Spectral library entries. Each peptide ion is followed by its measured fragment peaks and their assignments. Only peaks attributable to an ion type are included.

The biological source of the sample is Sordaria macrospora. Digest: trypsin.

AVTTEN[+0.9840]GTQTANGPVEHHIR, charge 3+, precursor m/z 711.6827
171.1106 91 b2
175.1193 43 y1
185.0922 31 internal TT-H2O
203.1038 38 internal TT
231.0991 7 internal TE
272.1597 14 b3
288.2032 26 y2
355.1992 14 b4-H2O
425.2615 55 y3
447.1741 12 internal TTEN[+0.9840]
472.7589 29 y8++
484.2430 8 b5-H2O
562.3207 73 y4
565.2944 14 y10++
615.8258 15 y11++
670.8401 8 y12-H2O++
679.8525 17 y12++
691.3608 42 y5
750.3855 10 y14-NH3++
758.8877 100 y14++
807.3906 18 y15-H2O++
816.3954 85 y15++
880.9155 43 y16++
887.4911 66 y7
922.9302 13 y17-NH3++
931.4452 52 y17++
944.5093 91 y8
981.9586 86 y18++
1058.5430 94 y9
1129.5870 72 y10
1230.6287 62 y11
1742.8397 39 y16-H2O
Assignment confidence: 0.99